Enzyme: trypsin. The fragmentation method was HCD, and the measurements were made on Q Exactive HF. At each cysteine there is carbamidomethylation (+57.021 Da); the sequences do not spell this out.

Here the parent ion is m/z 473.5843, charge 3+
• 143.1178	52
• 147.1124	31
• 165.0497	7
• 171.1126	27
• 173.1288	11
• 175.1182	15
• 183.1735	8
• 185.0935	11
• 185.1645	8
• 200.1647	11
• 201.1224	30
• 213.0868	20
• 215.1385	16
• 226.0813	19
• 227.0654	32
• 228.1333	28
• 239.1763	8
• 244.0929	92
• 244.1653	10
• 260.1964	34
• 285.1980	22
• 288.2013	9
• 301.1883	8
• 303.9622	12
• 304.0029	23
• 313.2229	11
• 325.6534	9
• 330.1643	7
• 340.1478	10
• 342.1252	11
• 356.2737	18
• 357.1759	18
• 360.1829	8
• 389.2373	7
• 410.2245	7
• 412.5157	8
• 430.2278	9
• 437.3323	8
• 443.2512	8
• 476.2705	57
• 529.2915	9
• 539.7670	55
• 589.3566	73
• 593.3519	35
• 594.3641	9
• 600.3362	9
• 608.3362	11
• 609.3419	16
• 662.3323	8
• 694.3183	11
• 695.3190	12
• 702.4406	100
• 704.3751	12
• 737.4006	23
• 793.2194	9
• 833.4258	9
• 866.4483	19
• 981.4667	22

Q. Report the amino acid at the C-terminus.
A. Arginine, i.e. R.

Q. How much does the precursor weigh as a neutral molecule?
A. First m/z − 1.00728, then × 3: 1417.731 Da.

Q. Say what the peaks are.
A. 175.1182 is y_1 +R, 288.2013 is y_2 +L, 593.3519 is y_5 +PAH, 737.4006 is y_7 +GS, 866.4483 is y_8 +E, 981.4667 is y_9 +D, 539.7670 is y_10 2+ +P, 171.1126 is b_2 +GL, 228.1333 is b_3 +G, 143.1178 is a_2, 342.1252 is int(PDE)

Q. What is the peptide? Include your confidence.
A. GLGLPDEGSPAHLR
How sure: 0.99
Not ruled out: -

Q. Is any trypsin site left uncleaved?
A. Missed cleavages: none.

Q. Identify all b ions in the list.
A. b2 and b3.

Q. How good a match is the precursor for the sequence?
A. theoretical_mz=473.5844; error=-0.2 ppm.